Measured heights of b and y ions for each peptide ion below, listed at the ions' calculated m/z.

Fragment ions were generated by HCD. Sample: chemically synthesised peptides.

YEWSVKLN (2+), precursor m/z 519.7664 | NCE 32
133.061 (25) [y1]
246.145 (16) [y2]
293.113 (84) [b2]
373.713 (14) [y6^2+]
374.240 (82) [y3]
473.308 (35) [y4]
560.340 (73) [y5]
746.420 (100) [y6]

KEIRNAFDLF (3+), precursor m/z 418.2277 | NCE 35
166.086 (100) [y1]
258.145 (2) [b2]
279.170 (2) [y2]
321.190 (2) [b5^2+]
356.709 (11) [b6^2+]
371.229 (1) [b3]
430.243 (8) [b7^2+]
487.756 (51) [b8^2+]
527.330 (1) [b4]
544.298 (2) [b9^2+]
641.373 (1) [b5]
712.410 (3) [b6]
859.478 (2) [b7]
974.505 (23) [b8]

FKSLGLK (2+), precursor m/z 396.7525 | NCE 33
147.113 (29) [y1]
260.197 (9) [y2]
276.171 (10) [b2]
317.218 (30) [y3]
323.218 (7) [y6^2+]
363.203 (3) [b3]
430.302 (12) [y4]
517.334 (100) [y5]
533.308 (2) [b5]
645.429 (41) [y6]

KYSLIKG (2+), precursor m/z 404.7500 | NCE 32
204.134 (100) [y2]
292.166 (14) [b2]
317.218 (21) [y3]
379.198 (7) [b3]
430.302 (7) [y4]
492.282 (29) [b4]
517.334 (32) [y5]
605.366 (14) [b5]
680.398 (25) [y6]

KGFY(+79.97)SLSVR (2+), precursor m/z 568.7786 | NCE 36
175.119 (32) [y1]
186.124 (5) [b2]
274.187 (5) [y2]
333.192 (3) [b3]
361.219 (14) [y3]
474.303 (7) [y4]
476.220 (6) [y7^2+]
504.731 (1) [y8^2+]
561.336 (24) [y5]
576.222 (3) [b4]
663.254 (2) [b5]
776.338 (3) [b6]
804.365 (24) [y6]
863.370 (3) [b7]
951.434 (25) [y7]
962.438 (1) [b8]
1008.455 (100) [y8]